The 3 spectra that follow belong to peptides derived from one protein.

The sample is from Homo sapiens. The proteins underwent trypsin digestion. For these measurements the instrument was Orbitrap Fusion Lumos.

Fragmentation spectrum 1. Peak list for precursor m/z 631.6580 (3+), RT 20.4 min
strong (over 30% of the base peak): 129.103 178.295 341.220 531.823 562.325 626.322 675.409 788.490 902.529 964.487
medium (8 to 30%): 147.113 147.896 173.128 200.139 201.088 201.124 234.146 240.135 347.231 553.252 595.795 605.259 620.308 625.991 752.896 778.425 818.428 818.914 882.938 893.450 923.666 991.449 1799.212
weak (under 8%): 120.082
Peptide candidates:
* KEMTN[Deamidated]EEKNIITNLSK	0.98
Annotated peaks:
- y1-18, 129.10
- y6, 675.41
- y8, 902.53
- parent-17^3 13C, 626.32
- y5, 562.33
- y7, 788.49
- int(NII), 341.22
- y2, 234.15
- y1, 147.11
- b2-18, 240.14
- y14^2, 818.43
- parent-17^3, 625.99
- b8, 991.45
- y15^2, 882.94
- y13^2, 752.90
- b9^2, 553.25
- int(LS-28), 173.13
- b5, 605.26
- y3, 347.23
- int(LS), 201.12

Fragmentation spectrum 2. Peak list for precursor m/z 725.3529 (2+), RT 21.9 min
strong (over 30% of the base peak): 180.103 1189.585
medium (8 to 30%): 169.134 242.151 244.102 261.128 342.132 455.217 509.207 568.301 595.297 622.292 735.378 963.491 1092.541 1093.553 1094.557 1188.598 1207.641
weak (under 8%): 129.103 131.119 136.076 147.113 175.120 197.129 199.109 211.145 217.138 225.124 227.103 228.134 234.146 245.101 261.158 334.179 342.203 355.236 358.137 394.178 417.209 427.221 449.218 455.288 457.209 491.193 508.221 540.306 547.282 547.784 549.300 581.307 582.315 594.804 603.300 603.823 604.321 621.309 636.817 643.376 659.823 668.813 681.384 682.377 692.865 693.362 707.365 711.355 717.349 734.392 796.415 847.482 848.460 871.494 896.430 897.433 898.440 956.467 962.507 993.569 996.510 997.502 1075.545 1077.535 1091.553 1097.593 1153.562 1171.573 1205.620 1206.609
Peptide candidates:
* IM[Oxidation]PEDIIIN[Deamidated]C[Carbamidomethyl]SK	0.90
Annotated peaks:
- y10, 1189.59
- b2, 261.13
- y10^2, 595.30
- y5, 622.29
- int(PED), 342.13
- int(PEDI), 455.22
- y6, 735.38
- y8, 963.49
- int(PEDII), 568.30
- y4, 509.21
- y9, 1092.54
- y3, 394.18
- y7, 848.46
- b2-64, 197.13
- int(PEDIII), 681.38
- y11^2, 668.81
- parent-64^2, 693.36
- y10-18, 1171.57
- y2, 234.15
- y11-64^2, 636.82
- y1, 147.11
- y1-18, 129.10
- int(DII), 342.20
- int(DIII), 455.29
- y4-18, 491.19

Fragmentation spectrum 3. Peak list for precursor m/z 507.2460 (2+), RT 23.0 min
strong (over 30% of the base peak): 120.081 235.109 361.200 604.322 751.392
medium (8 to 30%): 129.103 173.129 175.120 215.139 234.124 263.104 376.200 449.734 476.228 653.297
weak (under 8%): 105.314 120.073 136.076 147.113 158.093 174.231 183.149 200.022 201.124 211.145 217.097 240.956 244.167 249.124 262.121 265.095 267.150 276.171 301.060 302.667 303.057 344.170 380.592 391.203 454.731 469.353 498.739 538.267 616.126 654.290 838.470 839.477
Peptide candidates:
* N[Deamidated]FFKDWR	0.99
Annotated peaks:
- y2, 361.20
- y5, 751.39
- a2, 235.11
- y4, 604.32
- immonium F, 120.08
- y3, 476.23
- y5^2, 376.20
- y6^2, 449.73
- b2, 263.10
- b5, 653.30
- y1, 175.12
- parent-17^2, 498.74
- b4, 538.27
- int(FK), 276.17
- y1-17, 158.09
- y2-17, 344.17
- y4^2, 302.67

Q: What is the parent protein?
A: DNA topoisomerase 1 (TOP1, P11387).

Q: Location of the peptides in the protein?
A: NFFKDWR (277-283), KEMTNEEKNIITNLSK (284-299), IMPEDIIINCSK (377-388).

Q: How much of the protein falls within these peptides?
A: 35 of its 765 residues (5%).